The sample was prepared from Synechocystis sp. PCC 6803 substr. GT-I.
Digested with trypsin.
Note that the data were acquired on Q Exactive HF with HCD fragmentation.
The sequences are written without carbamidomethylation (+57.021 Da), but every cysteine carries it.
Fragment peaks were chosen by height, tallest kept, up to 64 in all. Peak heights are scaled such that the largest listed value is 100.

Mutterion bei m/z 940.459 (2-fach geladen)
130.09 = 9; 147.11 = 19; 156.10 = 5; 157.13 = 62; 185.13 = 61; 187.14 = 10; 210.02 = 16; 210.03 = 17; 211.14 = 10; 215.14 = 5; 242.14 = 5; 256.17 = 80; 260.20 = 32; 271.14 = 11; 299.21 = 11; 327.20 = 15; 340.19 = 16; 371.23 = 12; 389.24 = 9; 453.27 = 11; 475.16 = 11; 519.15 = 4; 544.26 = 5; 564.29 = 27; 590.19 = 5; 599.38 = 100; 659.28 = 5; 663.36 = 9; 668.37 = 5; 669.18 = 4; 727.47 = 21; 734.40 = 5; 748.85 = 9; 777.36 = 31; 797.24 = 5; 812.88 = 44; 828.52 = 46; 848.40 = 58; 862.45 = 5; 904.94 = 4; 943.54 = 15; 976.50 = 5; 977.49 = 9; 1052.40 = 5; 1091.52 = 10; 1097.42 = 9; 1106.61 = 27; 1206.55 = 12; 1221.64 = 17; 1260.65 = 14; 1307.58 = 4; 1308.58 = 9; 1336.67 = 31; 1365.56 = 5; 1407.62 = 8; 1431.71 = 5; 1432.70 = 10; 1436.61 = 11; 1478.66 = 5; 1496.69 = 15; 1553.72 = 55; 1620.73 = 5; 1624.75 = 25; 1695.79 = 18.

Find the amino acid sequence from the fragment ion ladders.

At charge 2+, a precursor m/z of 940.459 gives a neutral mass of 1878.903 Da.

y series, read from the C-terminus, beginning at water plus a proton (19.018):
y1 147.11: +128.09 = K
y2 260.20: +113.09 = L/I
y3 389.24: +129.04 = E
y5 599.38: +210.14 = tentatively L/I + P, order unknown
y6 727.47: +128.09 = K
y7 828.52: +101.05 = T
y8 943.54: +115.02 = D
y9 1106.61: +163.07 = Y
y10 1221.64: +115.03 = D
y11 1336.67: +115.03 = D
y12 1496.69: +160.02 = C(+57.02)
y13 1553.72: +57.03 = G
y14 1624.75: +71.03 = A
y15 1695.79: +71.04 = A
Going from the last y ion to the whole peptide (MH+): 184.12 = tentatively A + L/I, order unknown

b ions: N-terminus first, starting mass one proton (1.007):
b2 185.13: +184.12 = tentatively A + L/I, order unknown
b3 256.17: +71.04 = A
b4 327.20: +71.03 = A
b6 544.26: +217.06 = tentatively C(+57.02) + G, order unknown
b7 659.28: +115.02 = D
b ion 1052.40: +393.12 = a gap that this step does not resolve
b ion 1620.73: +568.33 = a gap that this step does not resolve
Spacing between the final b ion and MH+ minus water: 241.17 = tentatively K + L/I, order unknown

These steps get as far as [184.12]AAGCDDYDTK[210.14]ELK, leaving the gaps open. Read L as L or I.

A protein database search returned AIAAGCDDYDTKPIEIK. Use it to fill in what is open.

184.12: AI, 184.121 by calculation
210.14: PI, 210.137 by calculation
The whole peptide comes to 1878.903 Da, against 1878.903 measured.

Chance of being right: 99%
Fragment annotation: y1 +K 147.11 | y2 +I 260.20 | y3 +E 389.24 | y5 +PI 599.38 | y6 +K 727.47 | y7 +T 828.52 | y8 +D 943.54 | y9 +Y 1106.61 | y10 +D 1221.64 | y11 +D 1336.67 | y12 +C 1496.69 | y12 2+ 748.85 | y13 +G 1553.72 | y13 2+ 777.36 | y14 +A 1624.75 | y14 2+ 812.88 | y15 +A 1695.79 | y15 2+ 848.40 | y16 2+ +I 904.94 | b2 +AI 185.13 | b3 +A 256.17 | b4 +A 327.20 | b6 +GC 544.26 | b7 +D 659.28 | b10 +DYD 1052.40 | b15 1620.73 | y1-NH3 130.09 | y3-H2O 371.23 | a2 157.13 | a4 299.21 | int. PI 211.14 | int. PIE 340.19 | int. PIEI 453.27